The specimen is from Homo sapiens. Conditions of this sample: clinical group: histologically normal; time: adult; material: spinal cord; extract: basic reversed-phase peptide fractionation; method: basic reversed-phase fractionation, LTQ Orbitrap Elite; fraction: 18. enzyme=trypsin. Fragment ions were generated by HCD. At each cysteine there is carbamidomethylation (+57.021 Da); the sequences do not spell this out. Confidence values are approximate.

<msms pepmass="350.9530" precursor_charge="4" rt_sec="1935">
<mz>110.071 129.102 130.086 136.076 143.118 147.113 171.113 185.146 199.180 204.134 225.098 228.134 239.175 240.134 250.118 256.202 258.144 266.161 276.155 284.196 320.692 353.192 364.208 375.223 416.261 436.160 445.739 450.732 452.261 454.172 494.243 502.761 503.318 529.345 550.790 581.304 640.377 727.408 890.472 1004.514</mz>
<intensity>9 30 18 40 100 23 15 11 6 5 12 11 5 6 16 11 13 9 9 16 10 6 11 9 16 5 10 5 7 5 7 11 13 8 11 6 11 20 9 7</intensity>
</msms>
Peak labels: y1 147.113, y2 276.155, y3 375.223, y4 503.318, y5 640.377, y5 2+ 320.692, y6 727.408, y6 2+ 364.208, y7 890.472, y7 2+ 445.739, y8 1004.514, y8 2+ 502.761, b2 171.113, b3 284.196, y1-H2O 129.102, y1-NH3 130.086, y2-H2O 258.144, y8-NH3 2+ 494.243, y9-NH3 2+ 550.790, a2 143.118, a3 256.202, int(SH) 225.098, int(IN) 228.134, int(HK) 266.161, int(SHK) 353.192, int(SHKV) 452.261, imm. H 110.071, imm. Y 136.076
Candidate: IGIINYSHKVEK
Match confidence: near certain, 99%
Mods: none | Molecular formula: C64H105N17O18 | Calculated monoisotopic mass: 1399.7823 Da | Intensity explained: 83% | Bonds covered: 10 of 11 | Taxon: Homo sapiens